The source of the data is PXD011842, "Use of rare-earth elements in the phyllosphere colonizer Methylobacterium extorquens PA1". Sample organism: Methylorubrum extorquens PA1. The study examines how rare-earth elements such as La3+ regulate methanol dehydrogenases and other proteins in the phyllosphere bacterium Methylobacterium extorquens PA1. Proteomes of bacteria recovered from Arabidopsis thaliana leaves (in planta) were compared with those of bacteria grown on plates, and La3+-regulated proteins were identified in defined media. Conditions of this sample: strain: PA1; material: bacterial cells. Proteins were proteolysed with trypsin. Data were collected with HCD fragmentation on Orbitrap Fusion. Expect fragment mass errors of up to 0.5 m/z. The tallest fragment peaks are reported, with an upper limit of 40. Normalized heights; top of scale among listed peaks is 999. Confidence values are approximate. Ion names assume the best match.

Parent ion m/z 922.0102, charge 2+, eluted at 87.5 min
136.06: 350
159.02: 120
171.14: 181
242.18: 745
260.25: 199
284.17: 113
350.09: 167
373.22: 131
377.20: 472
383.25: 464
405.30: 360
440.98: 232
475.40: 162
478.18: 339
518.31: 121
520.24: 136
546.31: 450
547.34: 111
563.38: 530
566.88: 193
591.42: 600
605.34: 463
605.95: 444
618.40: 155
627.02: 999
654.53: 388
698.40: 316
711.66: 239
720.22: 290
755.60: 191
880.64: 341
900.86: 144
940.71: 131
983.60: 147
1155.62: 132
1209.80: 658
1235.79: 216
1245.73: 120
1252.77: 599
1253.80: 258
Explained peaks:
* 260.25 = y2 +LK
* 373.22 = y3 +I
* 654.53 = y6 +PAL
* 755.60 = y7 +T
* 983.60 = y9 +GK(carb)
* 1155.62 = y11 +GD
* 1252.77 = y12 +P
* 627.02 = y12 2+
* 720.22 = y13 2+ +W
* 171.14 = b2 +GL
* 242.18 = b3 +A
* 405.30 = b4 +Y
* 591.42 = b5 +W
* 1235.79 = y12-NH3
* 563.38 = a5
* 136.06 = imm. Y
* 159.02 = imm. W
* 1253.80 = y12 iso1
Peptide call: GLAYWPGDGK(carb)TPALILK
Probability correct: 0.90
Calculated monoisotopic mass: 1842.0040 Da | Precursor error: +1.0 ppm | Cleavages seen: 10 of 16 | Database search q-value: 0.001